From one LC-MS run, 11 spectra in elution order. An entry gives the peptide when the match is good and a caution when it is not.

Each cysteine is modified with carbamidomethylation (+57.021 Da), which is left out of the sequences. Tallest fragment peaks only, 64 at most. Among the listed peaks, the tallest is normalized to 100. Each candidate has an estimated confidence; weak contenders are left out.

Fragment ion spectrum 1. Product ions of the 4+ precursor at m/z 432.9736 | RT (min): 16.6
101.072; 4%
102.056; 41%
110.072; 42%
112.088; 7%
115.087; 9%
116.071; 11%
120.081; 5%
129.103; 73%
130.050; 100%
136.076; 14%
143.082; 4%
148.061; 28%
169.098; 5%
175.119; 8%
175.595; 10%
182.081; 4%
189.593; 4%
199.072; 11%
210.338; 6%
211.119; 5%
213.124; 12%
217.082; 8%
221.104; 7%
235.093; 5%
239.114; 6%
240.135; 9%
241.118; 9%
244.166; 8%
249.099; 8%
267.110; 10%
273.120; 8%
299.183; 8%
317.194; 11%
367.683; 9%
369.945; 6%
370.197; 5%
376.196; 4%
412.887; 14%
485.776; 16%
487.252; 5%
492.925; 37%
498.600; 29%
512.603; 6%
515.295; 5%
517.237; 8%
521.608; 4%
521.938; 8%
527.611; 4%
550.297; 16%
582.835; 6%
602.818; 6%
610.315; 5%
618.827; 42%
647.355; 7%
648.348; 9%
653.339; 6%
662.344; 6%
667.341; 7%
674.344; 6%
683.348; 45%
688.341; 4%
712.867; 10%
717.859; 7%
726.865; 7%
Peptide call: KEHEARILGSRTDSE picked at isotope +1 (prob. 0.90)
Ions assigned:
101.072; 4% <?>
102.056; 41% <Imm-E>
110.072; 42% <Imm-H>
112.088; 7% <Imm-R-NH3>
115.087; 9% <?>
116.071; 11% <?>
120.081; 5% <?>
129.103; 73% <?>
130.050; 100% <y1-H2O>
136.076; 14% <?>
143.082; 4% <?>
148.061; 28% <y1>
169.098; 5% <?>
175.119; 8% <?>
175.595; 10% <?>
182.081; 4% <?>
189.593; 4% <b3-NH3^2>
199.072; 11% <?>
210.338; 6% <?>
211.119; 5% <?>
213.124; 12% <?>
217.082; 8% <y2-H2O>
221.104; 7% <?>
235.093; 5% <y2>
239.114; 6% <?>
240.135; 9% <b2-H2O>
241.118; 9% <b2-NH3>
244.166; 8% <?>
249.099; 8% <?>
267.110; 10% <?>
273.120; 8% <?>
299.183; 8% <?>
317.194; 11% <?>
367.683; 9% <b6-NH3^2>
369.945; 6% <?>
370.197; 5% <?>
376.196; 4% <b6^2>
412.887; 14% <?>
485.776; 16% <?>
487.252; 5% <?>
492.925; 37% <?>
498.600; 29% <b13^3>
512.603; 6% <?>
515.295; 5% <?>
517.237; 8% <?>
521.608; 4% <?>
521.938; 8% <?>
527.611; 4% <b14^3>
550.297; 16% <?>
582.835; 6% <?>
602.818; 6% <y11^2>
610.315; 5% <?>
618.827; 42% <?>
647.355; 7% <?>
648.348; 9% <?>
653.339; 6% <?>
662.344; 6% <?>
667.341; 7% <y12^2>
674.344; 6% <?>
683.348; 45% <?>
688.341; 4% <?>
712.867; 10% <?>
717.859; 7% <?>
726.865; 7% <y13-H2O^2>

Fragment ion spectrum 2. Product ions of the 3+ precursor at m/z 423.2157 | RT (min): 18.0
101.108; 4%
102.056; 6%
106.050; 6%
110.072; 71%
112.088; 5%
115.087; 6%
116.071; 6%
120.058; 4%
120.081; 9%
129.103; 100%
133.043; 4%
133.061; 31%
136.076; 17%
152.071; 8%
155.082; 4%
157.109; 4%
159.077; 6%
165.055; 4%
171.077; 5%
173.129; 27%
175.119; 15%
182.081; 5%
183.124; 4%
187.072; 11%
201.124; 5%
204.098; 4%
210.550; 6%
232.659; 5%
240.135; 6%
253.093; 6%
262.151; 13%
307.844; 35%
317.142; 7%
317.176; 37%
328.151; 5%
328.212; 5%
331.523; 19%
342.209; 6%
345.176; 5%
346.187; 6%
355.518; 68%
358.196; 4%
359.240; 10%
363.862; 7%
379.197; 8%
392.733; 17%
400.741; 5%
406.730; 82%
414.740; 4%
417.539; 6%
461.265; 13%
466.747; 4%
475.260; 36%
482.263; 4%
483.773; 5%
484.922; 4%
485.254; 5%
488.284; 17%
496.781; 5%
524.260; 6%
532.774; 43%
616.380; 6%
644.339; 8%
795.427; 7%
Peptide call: RRWIAEHDAN (prob. 0.99)
Ions assigned:
101.108; 4% <?>
102.056; 6% <Imm-E>
106.050; 6% <?>
110.072; 71% <Imm-H>
112.088; 5% <Imm-R-NH3>
115.087; 6% <?>
116.071; 6% <?>
120.058; 4% <?>
120.081; 9% <?>
129.103; 100% <?>
133.043; 4% <?>
133.061; 31% <y1>
136.076; 17% <?>
152.071; 8% <?>
155.082; 4% <?>
157.109; 4% <b2^2>
159.077; 6% <?>
165.055; 4% <?>
171.077; 5% <?>
173.129; 27% <?>
175.119; 15% <?>
182.081; 5% <?>
183.124; 4% <?>
187.072; 11% <y2-NH3>
201.124; 5% <?>
204.098; 4% <y2>
210.550; 6% <?>
232.659; 5% <?>
240.135; 6% <?>
253.093; 6% <?>
262.151; 13% <?>
307.844; 35% <?>
317.142; 7% <?>
317.176; 37% <?>
328.151; 5% <?>
328.212; 5% <?>
331.523; 19% <?>
342.209; 6% <b5^2>
345.176; 5% <?>
346.187; 6% <?>
355.518; 68% <?>
358.196; 4% <?>
359.240; 10% <?>
363.862; 7% <?>
379.197; 8% <?>
392.733; 17% <?>
400.741; 5% <?>
406.730; 82% <b6^2>
414.740; 4% <?>
417.539; 6% <precursor-NH3^3>
461.265; 13% <?>
466.747; 4% <b7-NH3^2>
475.260; 36% <b7^2>
482.263; 4% <b3-NH3>
483.773; 5% <?>
484.922; 4% <?>
485.254; 5% <?>
488.284; 17% <?>
496.781; 5% <?>
524.260; 6% <b8-NH3^2>
532.774; 43% <b8^2>
616.380; 6% <?>
644.339; 8% <?>
795.427; 7% <b6-NH3>

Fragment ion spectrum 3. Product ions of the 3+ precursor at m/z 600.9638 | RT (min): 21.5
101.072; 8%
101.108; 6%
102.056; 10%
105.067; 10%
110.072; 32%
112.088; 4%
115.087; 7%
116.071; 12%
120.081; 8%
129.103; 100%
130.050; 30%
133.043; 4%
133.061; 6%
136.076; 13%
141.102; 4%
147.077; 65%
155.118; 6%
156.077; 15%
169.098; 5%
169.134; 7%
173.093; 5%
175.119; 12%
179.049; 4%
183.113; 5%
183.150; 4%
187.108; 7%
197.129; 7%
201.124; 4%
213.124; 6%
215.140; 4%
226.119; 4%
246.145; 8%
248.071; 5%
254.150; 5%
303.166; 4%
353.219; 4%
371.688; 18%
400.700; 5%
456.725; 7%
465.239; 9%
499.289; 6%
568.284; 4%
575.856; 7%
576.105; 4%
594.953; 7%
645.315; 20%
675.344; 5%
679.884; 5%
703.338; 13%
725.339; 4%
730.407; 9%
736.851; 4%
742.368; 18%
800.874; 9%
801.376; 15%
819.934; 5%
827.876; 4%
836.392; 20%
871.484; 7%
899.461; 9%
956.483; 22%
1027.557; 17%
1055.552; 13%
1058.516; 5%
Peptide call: KAEDRTIDEPPCVRN picked at isotope +1 (prob. 0.90)
Ions assigned:
101.072; 8% <?>
101.108; 6% <a1>
102.056; 10% <Imm-E>
105.067; 10% <?>
110.072; 32% <?>
112.088; 4% <Imm-R-NH3>
115.087; 7% <?>
116.071; 12% <?>
120.081; 8% <?>
129.103; 100% <?>
130.050; 30% <?>
133.043; 4% <Imm-C(cam)>
133.061; 6% <y1>
136.076; 13% <?>
141.102; 4% <?>
147.077; 65% <?>
155.118; 6% <?>
156.077; 15% <?>
169.098; 5% <?>
169.134; 7% <?>
173.093; 5% <?>
175.119; 12% <?>
179.049; 4% <?>
183.113; 5% <b2-NH3>
183.150; 4% <?>
187.108; 7% <?>
197.129; 7% <?>
201.124; 4% <?>
213.124; 6% <?>
215.140; 4% <?>
226.119; 4% <?>
246.145; 8% <?>
248.071; 5% <?>
254.150; 5% <?>
303.166; 4% <?>
353.219; 4% <?>
371.688; 18% <y6^2>
400.700; 5% <?>
456.725; 7% <b8-NH3^2>
465.239; 9% <b8^2>
499.289; 6% <?>
568.284; 4% <?>
575.856; 7% <?>
576.105; 4% <?>
594.953; 7% <precursor-NH3^3>
645.315; 20% <y5>
675.344; 5% <?>
679.884; 5% <?>
703.338; 13% <?>
725.339; 4% <y6-NH3>
730.407; 9% <?>
736.851; 4% <?>
742.368; 18% <y6>
800.874; 9% <y13^2>
801.376; 15% <y13^2 13C>
819.934; 5% <?>
827.876; 4% <y14-NH3^2>
836.392; 20% <y14^2>
871.484; 7% <?>
899.461; 9% <?>
956.483; 22% <?>
1027.557; 17% <?>
1055.552; 13% <?>
1058.516; 5% <b9>

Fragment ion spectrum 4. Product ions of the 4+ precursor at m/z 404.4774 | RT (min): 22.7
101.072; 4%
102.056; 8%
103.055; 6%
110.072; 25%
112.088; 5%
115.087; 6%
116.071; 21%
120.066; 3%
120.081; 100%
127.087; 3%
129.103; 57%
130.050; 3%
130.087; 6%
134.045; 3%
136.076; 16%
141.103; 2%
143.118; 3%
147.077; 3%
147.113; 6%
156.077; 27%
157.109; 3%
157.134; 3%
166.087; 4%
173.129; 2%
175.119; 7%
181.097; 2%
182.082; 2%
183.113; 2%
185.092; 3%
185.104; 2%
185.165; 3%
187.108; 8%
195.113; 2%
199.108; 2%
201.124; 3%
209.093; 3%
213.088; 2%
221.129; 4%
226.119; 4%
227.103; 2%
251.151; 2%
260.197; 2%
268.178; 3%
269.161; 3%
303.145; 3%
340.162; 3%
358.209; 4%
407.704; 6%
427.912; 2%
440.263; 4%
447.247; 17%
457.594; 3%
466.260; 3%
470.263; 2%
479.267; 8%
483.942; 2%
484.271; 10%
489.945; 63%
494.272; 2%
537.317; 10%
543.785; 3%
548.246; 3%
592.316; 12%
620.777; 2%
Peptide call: FKRPETYRPPRAP (prob. 0.99)
Ions assigned:
101.072; 4% <?>
102.056; 8% <Imm-E>
103.055; 6% <?>
110.072; 25% <?>
112.088; 5% <Imm-R-NH3>
115.087; 6% <?>
116.071; 21% <y1>
120.066; 3% <?>
120.081; 100% <Imm-F>
127.087; 3% <?>
129.103; 57% <?>
130.050; 3% <?>
130.087; 6% <?>
134.045; 3% <?>
136.076; 16% <Imm-Y>
141.103; 2% <?>
143.118; 3% <?>
147.077; 3% <?>
147.113; 6% <?>
156.077; 27% <?>
157.109; 3% <?>
157.134; 3% <?>
166.087; 4% <?>
173.129; 2% <?>
175.119; 7% <?>
181.097; 2% <?>
182.082; 2% <?>
183.113; 2% <?>
185.092; 3% <?>
185.104; 2% <?>
185.165; 3% <?>
187.108; 8% <y2>
195.113; 2% <internal PP>
199.108; 2% <internal PE-CO>
201.124; 3% <?>
209.093; 3% <internal PE-H2O>
213.088; 2% <?>
221.129; 4% <?>
226.119; 4% <?>
227.103; 2% <internal PE>
251.151; 2% <?>
260.197; 2% <?>
268.178; 3% <?>
269.161; 3% <y5^2>
303.145; 3% <?>
340.162; 3% <?>
358.209; 4% <?>
407.704; 6% <?>
427.912; 2% <?>
440.263; 4% <y4>
447.247; 17% <y11^3>
457.594; 3% <?>
466.260; 3% <?>
470.263; 2% <y8-H2O^2>
479.267; 8% <y8^2>
483.942; 2% <?>
484.271; 10% <?>
489.945; 63% <y12^3>
494.272; 2% <?>
537.317; 10% <y5>
543.785; 3% <y9^2>
548.246; 3% <?>
592.316; 12% <y10^2>
620.777; 2% <?>

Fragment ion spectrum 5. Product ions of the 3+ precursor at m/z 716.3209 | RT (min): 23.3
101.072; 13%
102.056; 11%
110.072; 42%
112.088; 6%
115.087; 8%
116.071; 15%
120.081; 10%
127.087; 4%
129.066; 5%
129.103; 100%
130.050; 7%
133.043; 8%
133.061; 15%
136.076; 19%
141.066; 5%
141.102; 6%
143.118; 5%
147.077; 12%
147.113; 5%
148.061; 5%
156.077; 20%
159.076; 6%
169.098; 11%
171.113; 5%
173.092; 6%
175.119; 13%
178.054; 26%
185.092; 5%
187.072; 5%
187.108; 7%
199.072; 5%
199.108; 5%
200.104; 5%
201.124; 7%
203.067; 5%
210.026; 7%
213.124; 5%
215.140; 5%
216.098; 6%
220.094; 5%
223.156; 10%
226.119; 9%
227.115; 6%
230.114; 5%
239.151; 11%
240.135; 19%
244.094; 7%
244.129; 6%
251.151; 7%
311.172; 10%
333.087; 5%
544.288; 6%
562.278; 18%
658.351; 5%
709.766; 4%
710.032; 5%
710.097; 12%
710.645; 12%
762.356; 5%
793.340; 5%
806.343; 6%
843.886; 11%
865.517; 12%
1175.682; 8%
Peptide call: CGDKYNRYGQVEDVRCQ (prob. 0.90)
Ions assigned:
101.072; 13% <Imm-Q>
102.056; 11% <Imm-E>
110.072; 42% <?>
112.088; 6% <Imm-R-NH3>
115.087; 8% <?>
116.071; 15% <?>
120.081; 10% <?>
127.087; 4% <?>
129.066; 5% <y1-H2O>
129.103; 100% <?>
130.050; 7% <y1-NH3>
133.043; 8% <a1>
133.061; 15% <?>
136.076; 19% <Imm-Y>
141.066; 5% <?>
141.102; 6% <?>
143.118; 5% <?>
147.077; 12% <y1>
147.113; 5% <?>
148.061; 5% <?>
156.077; 20% <?>
159.076; 6% <?>
169.098; 11% <?>
171.113; 5% <?>
173.092; 6% <?>
175.119; 13% <?>
178.054; 26% <?>
185.092; 5% <?>
187.072; 5% <?>
187.108; 7% <?>
199.072; 5% <?>
199.108; 5% <?>
200.104; 5% <?>
201.124; 7% <?>
203.067; 5% <?>
210.026; 7% <?>
213.124; 5% <?>
215.140; 5% <?>
216.098; 6% <?>
220.094; 5% <?>
223.156; 10% <?>
226.119; 9% <?>
227.115; 6% <?>
230.114; 5% <?>
239.151; 11% <?>
240.135; 19% <?>
244.094; 7% <?>
244.129; 6% <?>
251.151; 7% <?>
311.172; 10% <?>
333.087; 5% <b3>
544.288; 6% <?>
562.278; 18% <y4>
658.351; 5% <?>
709.766; 4% <?>
710.032; 5% <?>
710.097; 12% <?>
710.645; 12% <precursor-NH3^3>
762.356; 5% <y12^2>
793.340; 5% <b13^2>
806.343; 6% <y6>
843.886; 11% <y13^2>
865.517; 12% <?>
1175.682; 8% <?>

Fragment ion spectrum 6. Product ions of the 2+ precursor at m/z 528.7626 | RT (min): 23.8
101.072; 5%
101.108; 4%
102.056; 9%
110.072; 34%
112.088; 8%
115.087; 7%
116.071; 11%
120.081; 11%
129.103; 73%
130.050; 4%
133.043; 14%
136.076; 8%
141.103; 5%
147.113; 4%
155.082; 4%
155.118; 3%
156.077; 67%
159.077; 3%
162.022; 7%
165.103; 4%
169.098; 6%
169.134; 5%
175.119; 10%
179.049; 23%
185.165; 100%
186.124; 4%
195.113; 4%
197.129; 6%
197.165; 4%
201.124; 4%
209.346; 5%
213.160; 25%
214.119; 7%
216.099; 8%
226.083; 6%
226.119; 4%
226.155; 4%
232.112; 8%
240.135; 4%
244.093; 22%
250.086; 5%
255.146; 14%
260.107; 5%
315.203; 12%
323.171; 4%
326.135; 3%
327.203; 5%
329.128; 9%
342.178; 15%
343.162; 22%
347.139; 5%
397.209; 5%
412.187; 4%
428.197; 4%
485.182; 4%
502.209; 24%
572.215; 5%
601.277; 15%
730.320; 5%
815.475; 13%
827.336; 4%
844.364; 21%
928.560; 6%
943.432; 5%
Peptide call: IVNEVCSVH (prob. 0.99)
Ions assigned:
101.072; 5% <?>
101.108; 4% <?>
102.056; 9% <Imm-E>
110.072; 34% <Imm-H>
112.088; 8% <?>
115.087; 7% <?>
116.071; 11% <?>
120.081; 11% <?>
129.103; 73% <?>
130.050; 4% <?>
133.043; 14% <Imm-C(cam)>
136.076; 8% <?>
141.103; 5% <?>
147.113; 4% <?>
155.082; 4% <?>
155.118; 3% <?>
156.077; 67% <y1>
159.077; 3% <?>
162.022; 7% <?>
165.103; 4% <?>
169.098; 6% <?>
169.134; 5% <?>
175.119; 10% <?>
179.049; 23% <?>
185.165; 100% <a2>
186.124; 4% <internal VN-CO>
195.113; 4% <?>
197.129; 6% <?>
197.165; 4% <?>
201.124; 4% <?>
209.346; 5% <?>
213.160; 25% <b2>
214.119; 7% <internal VN>
216.099; 8% <internal NE-CO>
226.083; 6% <internal NE-H2O>
226.119; 4% <?>
226.155; 4% <?>
232.112; 8% <internal VC-CO>
240.135; 4% <?>
244.093; 22% <internal NE>
250.086; 5% <?>
255.146; 14% <y2>
260.107; 5% <internal VC>
315.203; 12% <?>
323.171; 4% <?>
326.135; 3% <?>
327.203; 5% <b3>
329.128; 9% <internal VCS-H2O>
342.178; 15% <y3>
343.162; 22% <internal VNE>
347.139; 5% <internal VCS>
397.209; 5% <?>
412.187; 4% <?>
428.197; 4% <?>
485.182; 4% <?>
502.209; 24% <y4>
572.215; 5% <?>
601.277; 15% <y5>
730.320; 5% <y6>
815.475; 13% <?>
827.336; 4% <y7-NH3>
844.364; 21% <y7>
928.560; 6% <?>
943.432; 5% <y8>

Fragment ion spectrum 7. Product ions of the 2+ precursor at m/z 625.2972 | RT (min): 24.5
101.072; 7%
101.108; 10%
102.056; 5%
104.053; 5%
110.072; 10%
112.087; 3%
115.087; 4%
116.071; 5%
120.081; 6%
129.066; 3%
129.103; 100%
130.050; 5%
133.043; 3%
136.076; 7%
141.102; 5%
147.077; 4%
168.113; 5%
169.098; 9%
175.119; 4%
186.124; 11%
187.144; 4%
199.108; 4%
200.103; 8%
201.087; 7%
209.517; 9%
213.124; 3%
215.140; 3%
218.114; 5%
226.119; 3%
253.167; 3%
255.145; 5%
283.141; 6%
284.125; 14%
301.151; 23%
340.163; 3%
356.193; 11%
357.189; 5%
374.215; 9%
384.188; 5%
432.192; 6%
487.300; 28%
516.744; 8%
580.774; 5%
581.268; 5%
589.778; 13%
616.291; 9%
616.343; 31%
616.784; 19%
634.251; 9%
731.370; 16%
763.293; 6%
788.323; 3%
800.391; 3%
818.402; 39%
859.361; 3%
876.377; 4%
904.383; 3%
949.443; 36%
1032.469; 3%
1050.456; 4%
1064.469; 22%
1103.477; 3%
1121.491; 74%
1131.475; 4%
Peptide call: KGDMSDELRQA (prob. 0.99)
Ions assigned:
101.072; 7% <Imm-Q>
101.108; 10% <a1>
102.056; 5% <Imm-E>
104.053; 5% <Imm-M>
110.072; 10% <?>
112.087; 3% <Imm-R-NH3>
115.087; 4% <?>
116.071; 5% <?>
120.081; 6% <?>
129.066; 3% <?>
129.103; 100% <?>
130.050; 5% <?>
133.043; 3% <?>
136.076; 7% <?>
141.102; 5% <?>
147.077; 4% <?>
168.113; 5% <b2-H2O>
169.098; 9% <b2-NH3>
175.119; 4% <?>
186.124; 11% <b2>
187.144; 4% <?>
199.108; 4% <?>
200.103; 8% <y2-H2O>
201.087; 7% <y2-NH3>
209.517; 9% <?>
213.124; 3% <?>
215.140; 3% <?>
218.114; 5% <y2>
226.119; 3% <?>
253.167; 3% <?>
255.145; 5% <?>
283.141; 6% <b3-H2O>
284.125; 14% <b3-NH3>
301.151; 23% <b3>
340.163; 3% <?>
356.193; 11% <?>
357.189; 5% <y3-NH3>
374.215; 9% <y3>
384.188; 5% <?>
432.192; 6% <b4>
487.300; 28% <y4>
516.744; 8% <b9^2>
580.774; 5% <b10^2>
581.268; 5% <?>
589.778; 13% <?>
616.291; 9% <precursor-H2O^2>
616.343; 31% <y5>
616.784; 19% <precursor-NH3^2>
634.251; 9% <b6>
731.370; 16% <y6>
763.293; 6% <b7>
788.323; 3% <?>
800.391; 3% <y7-H2O>
818.402; 39% <y7>
859.361; 3% <?>
876.377; 4% <b8>
904.383; 3% <?>
949.443; 36% <y8>
1032.469; 3% <?>
1050.456; 4% <?>
1064.469; 22% <y9>
1103.477; 3% <y10-H2O>
1121.491; 74% <y10>
1131.475; 4% <?>

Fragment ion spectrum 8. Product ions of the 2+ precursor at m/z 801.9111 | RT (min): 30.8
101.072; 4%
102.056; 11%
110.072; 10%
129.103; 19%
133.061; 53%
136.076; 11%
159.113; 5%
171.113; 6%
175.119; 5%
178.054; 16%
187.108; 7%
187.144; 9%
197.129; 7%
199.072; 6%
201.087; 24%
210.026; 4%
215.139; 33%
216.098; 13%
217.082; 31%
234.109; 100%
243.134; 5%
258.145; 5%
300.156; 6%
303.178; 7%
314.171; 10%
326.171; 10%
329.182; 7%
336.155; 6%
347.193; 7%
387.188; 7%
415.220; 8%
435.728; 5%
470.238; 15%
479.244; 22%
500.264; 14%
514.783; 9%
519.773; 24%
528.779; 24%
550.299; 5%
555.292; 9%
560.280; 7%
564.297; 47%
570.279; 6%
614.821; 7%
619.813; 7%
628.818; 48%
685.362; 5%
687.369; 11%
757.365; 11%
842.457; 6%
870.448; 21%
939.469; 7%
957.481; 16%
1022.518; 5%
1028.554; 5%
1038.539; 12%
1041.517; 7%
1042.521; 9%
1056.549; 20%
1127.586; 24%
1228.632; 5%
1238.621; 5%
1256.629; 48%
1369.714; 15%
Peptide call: KAYHEQLSVAEITN (prob. 0.99)
Ions assigned:
101.072; 4% <Imm-Q>
102.056; 11% <Imm-E>
110.072; 10% <Imm-H>
129.103; 19% <?>
133.061; 53% <y1>
136.076; 11% <Imm-Y>
159.113; 5% <internal SV-CO>
171.113; 6% <internal VA>
175.119; 5% <?>
178.054; 16% <?>
187.108; 7% <internal SV>
187.144; 9% <internal IT-CO>
197.129; 7% <internal IT-H2O>
199.072; 6% <?>
201.087; 24% <internal AE>
210.026; 4% <?>
215.139; 33% <internal IT>
216.098; 13% <y2-H2O>
217.082; 31% <y2-NH3>
234.109; 100% <y2>
243.134; 5% <internal EI>
258.145; 5% <internal SVA>
300.156; 6% <internal VAE>
303.178; 7% <?>
314.171; 10% <internal AEI>
326.171; 10% <?>
329.182; 7% <y3-H2O>
336.155; 6% <?>
347.193; 7% <y3>
387.188; 7% <internal SVAE>
415.220; 8% <internal AEIT>
435.728; 5% <b7^2>
470.238; 15% <b8-H2O^2>
479.244; 22% <b8^2>
500.264; 14% <b4>
514.783; 9% <?>
519.773; 24% <b9-H2O^2>
528.779; 24% <b9^2>
550.299; 5% <?>
555.292; 9% <b10-H2O^2>
560.280; 7% <?>
564.297; 47% <b10^2>
570.279; 6% <?>
614.821; 7% <?>
619.813; 7% <b11-H2O^2>
628.818; 48% <b11^2>
685.362; 5% <b12^2>
687.369; 11% <?>
757.365; 11% <b6>
842.457; 6% <a7>
870.448; 21% <b7>
939.469; 7% <b8-H2O>
957.481; 16% <b8>
1022.518; 5% <?>
1028.554; 5% <a9>
1038.539; 12% <b9-H2O>
1041.517; 7% <?>
1042.521; 9% <?>
1056.549; 20% <b9>
1127.586; 24% <b10>
1228.632; 5% <a11>
1238.621; 5% <b11-H2O>
1256.629; 48% <b11>
1369.714; 15% <b12>

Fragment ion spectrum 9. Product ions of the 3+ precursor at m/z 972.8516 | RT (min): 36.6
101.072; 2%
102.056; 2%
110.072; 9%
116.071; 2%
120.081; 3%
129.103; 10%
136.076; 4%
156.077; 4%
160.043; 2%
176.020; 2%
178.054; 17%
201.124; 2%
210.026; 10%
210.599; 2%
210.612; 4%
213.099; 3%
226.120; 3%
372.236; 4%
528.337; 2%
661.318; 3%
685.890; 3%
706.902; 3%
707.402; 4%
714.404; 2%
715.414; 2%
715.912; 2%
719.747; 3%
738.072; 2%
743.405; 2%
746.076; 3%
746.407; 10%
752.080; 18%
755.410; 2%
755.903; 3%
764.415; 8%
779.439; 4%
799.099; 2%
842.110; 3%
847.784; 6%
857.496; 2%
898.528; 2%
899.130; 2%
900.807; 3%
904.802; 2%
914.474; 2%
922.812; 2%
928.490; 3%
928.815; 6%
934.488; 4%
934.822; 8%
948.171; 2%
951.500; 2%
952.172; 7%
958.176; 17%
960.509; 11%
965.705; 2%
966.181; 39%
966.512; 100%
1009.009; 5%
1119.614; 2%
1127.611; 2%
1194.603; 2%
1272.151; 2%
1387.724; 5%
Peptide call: KSRRQLEMQVRDLQTRLDASEGNAL picked at isotope +2 (prob. 0.90)
Ions assigned:
101.072; 2% <Imm-Q>
102.056; 2% <Imm-E>
110.072; 9% <?>
116.071; 2% <?>
120.081; 3% <?>
129.103; 10% <?>
136.076; 4% <?>
156.077; 4% <?>
160.043; 2% <?>
176.020; 2% <?>
178.054; 17% <?>
201.124; 2% <?>
210.026; 10% <?>
210.599; 2% <?>
210.612; 4% <?>
213.099; 3% <?>
226.120; 3% <?>
372.236; 4% <b3>
528.337; 2% <b4>
661.318; 3% <y7>
685.890; 3% <?>
706.902; 3% <b11^2>
707.402; 4% <b11^2 13C>
714.404; 2% <?>
715.414; 2% <?>
715.912; 2% <?>
719.747; 3% <?>
738.072; 2% <?>
743.405; 2% <?>
746.076; 3% <?>
746.407; 10% <?>
752.080; 18% <?>
755.410; 2% <b12-H2O^2>
755.903; 3% <b12-NH3^2>
764.415; 8% <b12^2>
779.439; 4% <?>
799.099; 2% <?>
842.110; 3% <?>
847.784; 6% <?>
857.496; 2% <?>
898.528; 2% <b7>
899.130; 2% <?>
900.807; 3% <?>
904.802; 2% <?>
914.474; 2% <?>
922.812; 2% <?>
928.490; 3% <?>
928.815; 6% <?>
934.488; 4% <y17-H2O^2>
934.822; 8% <?>
948.171; 2% <?>
951.500; 2% <?>
952.172; 7% <?>
958.176; 17% <?>
960.509; 11% <?>
965.705; 2% <?>
966.181; 39% <precursor-H2O^3>
966.512; 100% <precursor-NH3^3>
1009.009; 5% <y18^2>
1119.614; 2% <?>
1127.611; 2% <b18^2>
1194.603; 2% <?>
1272.151; 2% <y22^2>
1387.724; 5% <y13>

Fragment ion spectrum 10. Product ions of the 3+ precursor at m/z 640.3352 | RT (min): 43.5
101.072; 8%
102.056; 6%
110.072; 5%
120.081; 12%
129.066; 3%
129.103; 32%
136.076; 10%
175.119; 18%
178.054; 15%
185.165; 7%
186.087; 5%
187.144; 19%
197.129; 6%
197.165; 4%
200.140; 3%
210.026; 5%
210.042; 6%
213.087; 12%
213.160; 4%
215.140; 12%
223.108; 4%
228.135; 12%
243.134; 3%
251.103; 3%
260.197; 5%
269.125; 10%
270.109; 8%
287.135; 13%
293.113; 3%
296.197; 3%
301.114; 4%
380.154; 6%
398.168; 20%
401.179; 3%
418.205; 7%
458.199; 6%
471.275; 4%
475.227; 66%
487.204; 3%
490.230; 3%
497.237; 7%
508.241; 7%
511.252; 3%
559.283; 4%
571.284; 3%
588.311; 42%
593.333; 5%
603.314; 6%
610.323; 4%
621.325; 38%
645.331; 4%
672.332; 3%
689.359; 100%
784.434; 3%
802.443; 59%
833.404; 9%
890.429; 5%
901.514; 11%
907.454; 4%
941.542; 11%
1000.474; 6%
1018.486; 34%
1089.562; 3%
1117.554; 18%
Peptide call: no peptide assigned

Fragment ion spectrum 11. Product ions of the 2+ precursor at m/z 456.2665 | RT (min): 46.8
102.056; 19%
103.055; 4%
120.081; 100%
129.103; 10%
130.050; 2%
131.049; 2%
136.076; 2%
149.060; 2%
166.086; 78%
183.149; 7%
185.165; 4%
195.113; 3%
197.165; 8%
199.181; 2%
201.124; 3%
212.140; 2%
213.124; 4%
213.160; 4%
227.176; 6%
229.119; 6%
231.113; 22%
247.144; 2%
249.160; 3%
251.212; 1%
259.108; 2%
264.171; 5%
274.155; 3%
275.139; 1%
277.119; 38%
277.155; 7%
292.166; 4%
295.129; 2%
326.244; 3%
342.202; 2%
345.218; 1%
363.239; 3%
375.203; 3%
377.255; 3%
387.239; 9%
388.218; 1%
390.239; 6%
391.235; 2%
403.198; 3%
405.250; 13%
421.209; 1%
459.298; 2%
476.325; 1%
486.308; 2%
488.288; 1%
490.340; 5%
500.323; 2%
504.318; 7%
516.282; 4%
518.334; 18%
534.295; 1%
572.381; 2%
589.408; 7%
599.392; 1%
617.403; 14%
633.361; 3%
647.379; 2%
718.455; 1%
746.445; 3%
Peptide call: KYILVEF (prob. 0.95)
Ions assigned:
102.056; 19% <Imm-E>
103.055; 4% <?>
120.081; 100% <Imm-F>
129.103; 10% <?>
130.050; 2% <?>
131.049; 2% <?>
136.076; 2% <Imm-Y>
149.060; 2% <?>
166.086; 78% <y1>
183.149; 7% <?>
185.165; 4% <internal LV-CO>
195.113; 3% <?>
197.165; 8% <?>
199.181; 2% <internal IL-CO>
201.124; 3% <internal VE-CO>
212.140; 2% <?>
213.124; 4% <?>
213.160; 4% <internal LV>
227.176; 6% <internal IL>
229.119; 6% <internal VE>
231.113; 22% <?>
247.144; 2% <?>
249.160; 3% <internal YI-CO>
251.212; 1% <?>
259.108; 2% <?>
264.171; 5% <a2>
274.155; 3% <b2-H2O>
275.139; 1% <b2-NH3>
277.119; 38% <y2-H2O>
277.155; 7% <internal YI>
292.166; 4% <b2>
295.129; 2% <y2>
326.244; 3% <internal ILV>
342.202; 2% <internal LVE>
345.218; 1% <?>
363.239; 3% <?>
375.203; 3% <?>
377.255; 3% <a3>
387.239; 9% <b3-H2O>
388.218; 1% <?>
390.239; 6% <internal YIL>
391.235; 2% <?>
403.198; 3% <?>
405.250; 13% <b3>
421.209; 1% <?>
459.298; 2% <?>
476.325; 1% <?>
486.308; 2% <?>
488.288; 1% <?>
490.340; 5% <a4>
500.323; 2% <b4-H2O>
504.318; 7% <?>
516.282; 4% <?>
518.334; 18% <b4>
534.295; 1% <?>
572.381; 2% <?>
589.408; 7% <a5>
599.392; 1% <b5-H2O>
617.403; 14% <b5>
633.361; 3% <?>
647.379; 2% <?>
718.455; 1% <a6>
746.445; 3% <b6>

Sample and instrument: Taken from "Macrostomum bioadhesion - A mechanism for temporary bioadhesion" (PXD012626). Origin (species): Macrostomum lignano. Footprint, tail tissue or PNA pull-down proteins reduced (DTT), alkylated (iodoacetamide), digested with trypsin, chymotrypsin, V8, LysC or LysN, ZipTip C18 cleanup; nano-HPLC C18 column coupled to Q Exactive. Sample details: strain: DV1; material: tail tissue; extract: deglycosylated. Digestion protease: Lys-N. Instrument: Q Exactive, HCD.